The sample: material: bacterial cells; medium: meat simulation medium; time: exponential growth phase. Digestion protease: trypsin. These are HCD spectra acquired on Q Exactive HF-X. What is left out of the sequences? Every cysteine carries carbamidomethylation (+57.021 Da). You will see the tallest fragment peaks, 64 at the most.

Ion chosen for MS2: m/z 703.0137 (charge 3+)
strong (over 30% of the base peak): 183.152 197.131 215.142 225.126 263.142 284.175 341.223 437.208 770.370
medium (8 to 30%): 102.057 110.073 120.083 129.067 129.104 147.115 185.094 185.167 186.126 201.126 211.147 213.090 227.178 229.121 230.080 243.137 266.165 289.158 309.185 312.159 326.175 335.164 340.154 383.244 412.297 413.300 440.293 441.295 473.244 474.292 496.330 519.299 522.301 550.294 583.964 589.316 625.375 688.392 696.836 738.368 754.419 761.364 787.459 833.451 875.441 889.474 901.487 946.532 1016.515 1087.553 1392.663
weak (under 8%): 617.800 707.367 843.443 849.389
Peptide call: EIDPLFGTM[+15.9949]ADFEELVHK, 99%
Chemical formula: C95H143N21O31S; Monoisotopic mass: 2105.9980 Da; Mass error: +10.1 ppm; Bonds covered: 14 of 17; From protein: Alpha,alpha-phosphotrehalase (treC, A0AAW9K4P6); Position in protein: 68-85; Precursor neutral mass: 2106.019 Da
Explained peaks: a1 (102.057), imm H (110.073), imm F (120.083), y1-H2O (129.104), y1 (147.115), PL-CO internal (183.152), DP-CO internal (185.094), ID-CO internal (201.126), PL internal (211.147), DP internal (213.090), a2 (215.142), b2-H2O (225.126), ID internal (229.121), b2 (243.137), y2-H2O (266.165), y2 (284.175), IDP internal (326.175), b3-H2O (340.154), y3 (383.244), b4-H2O (437.208), DPLF internal (473.244), y4 (496.330), b5-H2O (550.294), y15+++ (583.964), y10++ (617.800), y5 (625.375), y12++ (696.836), y13-CH4SO++ (738.368), y6 (754.419), y13-H2O++ (761.364), y13++ (770.370), y15-CH4SO++ (843.443), y15++ (875.441), y7 (901.487), y8 (1016.515), y9 (1087.553), y12 (1392.663)